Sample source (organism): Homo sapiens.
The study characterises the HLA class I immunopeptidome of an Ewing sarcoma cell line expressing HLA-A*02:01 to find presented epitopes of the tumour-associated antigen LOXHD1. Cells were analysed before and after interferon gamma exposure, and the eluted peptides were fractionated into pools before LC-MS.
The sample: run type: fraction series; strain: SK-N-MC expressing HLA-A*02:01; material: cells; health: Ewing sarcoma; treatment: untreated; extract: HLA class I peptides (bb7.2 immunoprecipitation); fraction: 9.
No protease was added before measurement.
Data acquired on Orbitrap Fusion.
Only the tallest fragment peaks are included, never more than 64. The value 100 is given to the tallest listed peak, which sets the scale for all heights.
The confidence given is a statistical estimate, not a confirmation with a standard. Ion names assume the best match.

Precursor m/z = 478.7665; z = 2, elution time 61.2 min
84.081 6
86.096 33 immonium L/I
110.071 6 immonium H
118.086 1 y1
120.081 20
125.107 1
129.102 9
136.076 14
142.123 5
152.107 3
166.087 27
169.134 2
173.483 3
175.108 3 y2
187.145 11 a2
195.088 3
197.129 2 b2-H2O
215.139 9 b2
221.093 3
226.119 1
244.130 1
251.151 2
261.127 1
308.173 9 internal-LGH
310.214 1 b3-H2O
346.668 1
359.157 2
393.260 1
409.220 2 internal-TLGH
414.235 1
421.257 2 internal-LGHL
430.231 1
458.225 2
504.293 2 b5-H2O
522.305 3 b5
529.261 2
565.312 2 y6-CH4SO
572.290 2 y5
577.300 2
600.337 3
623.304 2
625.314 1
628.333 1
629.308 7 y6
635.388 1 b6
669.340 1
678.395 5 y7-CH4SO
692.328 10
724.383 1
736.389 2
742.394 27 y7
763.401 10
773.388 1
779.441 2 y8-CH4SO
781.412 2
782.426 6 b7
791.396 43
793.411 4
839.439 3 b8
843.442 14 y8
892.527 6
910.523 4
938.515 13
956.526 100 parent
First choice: LTLGHLM[+15.9949]GV, probability 99%
Mods: oxidation on M7; Molecular formula: C42H73N11O12S; Precursor error: +2.5 ppm; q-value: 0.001; Protein: Phenylalanine--tRNA ligase alpha subunit (FARSA, Q9Y285); Protein positions: 382-390; Protein's organism: Homo sapiens; Observed mass: 955.518 Da; Stretches of unproven order: none